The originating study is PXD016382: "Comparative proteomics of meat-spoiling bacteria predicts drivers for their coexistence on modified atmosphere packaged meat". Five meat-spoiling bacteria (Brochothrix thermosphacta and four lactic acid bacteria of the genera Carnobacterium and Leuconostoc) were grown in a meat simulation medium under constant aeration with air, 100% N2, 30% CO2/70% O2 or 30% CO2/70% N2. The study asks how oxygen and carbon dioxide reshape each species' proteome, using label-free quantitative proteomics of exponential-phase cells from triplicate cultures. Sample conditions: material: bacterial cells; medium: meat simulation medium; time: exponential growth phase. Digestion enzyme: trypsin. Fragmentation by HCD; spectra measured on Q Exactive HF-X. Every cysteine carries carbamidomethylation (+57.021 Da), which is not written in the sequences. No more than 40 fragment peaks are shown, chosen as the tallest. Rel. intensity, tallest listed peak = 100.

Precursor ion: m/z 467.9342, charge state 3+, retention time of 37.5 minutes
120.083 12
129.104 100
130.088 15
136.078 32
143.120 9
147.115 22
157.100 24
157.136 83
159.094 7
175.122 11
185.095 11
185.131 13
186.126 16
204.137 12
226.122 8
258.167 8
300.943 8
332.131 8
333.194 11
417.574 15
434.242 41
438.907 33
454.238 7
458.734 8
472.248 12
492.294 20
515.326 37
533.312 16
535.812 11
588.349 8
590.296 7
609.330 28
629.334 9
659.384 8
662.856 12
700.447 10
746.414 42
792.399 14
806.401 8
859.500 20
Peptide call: AIDDKISAAQIEK
Reliability: probable, 90%
Modified residues: none
Monoisotopic mass: 1400.7511 Da
Matched intensity: 50%
Backbone bonds with an ion: 5 of 12
Measured neutral mass: 1400.781 Da
Fragment matches: y1-H2O 129.104; y1-NH3 130.088; y1 147.115; a2 157.136; b2 185.131; b9-H2O 2+ 434.242; int. IDDK 472.248; y11 2+ 609.330; y6 659.384; y7 746.414; y8 859.500